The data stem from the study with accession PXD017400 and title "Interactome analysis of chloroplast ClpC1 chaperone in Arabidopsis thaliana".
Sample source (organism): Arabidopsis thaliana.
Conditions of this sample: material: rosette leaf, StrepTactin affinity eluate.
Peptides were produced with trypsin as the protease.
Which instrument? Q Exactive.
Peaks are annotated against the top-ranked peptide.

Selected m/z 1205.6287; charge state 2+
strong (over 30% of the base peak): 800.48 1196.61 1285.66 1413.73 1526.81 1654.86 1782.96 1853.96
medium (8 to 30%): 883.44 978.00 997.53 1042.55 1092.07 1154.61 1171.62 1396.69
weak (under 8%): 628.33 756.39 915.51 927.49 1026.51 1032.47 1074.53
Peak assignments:
m/z 800.48: y7
m/z 915.51: y8 +D
m/z 1171.62: y10 +QQ
m/z 1285.66: y11 +N
m/z 1413.73: y12 +Q
m/z 1526.81: y13 +L
m/z 1654.86: y14 +Q
m/z 1782.96: y15 +Q
m/z 1853.96: y16 +A
m/z 927.49: y16^2
m/z 978.00: y17^2 +T
m/z 1092.07: y19^2 +VE
m/z 628.33: b6
m/z 756.39: b7 +Q
m/z 997.53: b9 +QL
m/z 1026.51: b18^2
m/z 1154.61: y10-17
m/z 1396.69: y12-17
m/z 883.44: y15-17^2
m/z 1074.53: b19-17^2
m/z 1196.61: parent-18^2
Interpretation: INVETAQQLQNQQDNRGNIVK
Estimated probability: 0.99
Elemental formula: C99H168N34O36 | Calculated monoisotopic mass: 2409.2360 Da | Matched intensity: 94% | Bonds covered: 12 of 20 | Protein match: 12S seed storage protein CRB (CRB, P15456) | Residues whose order the peaks leave open: I1-N2, V3-E4, N15-N18, I19-K21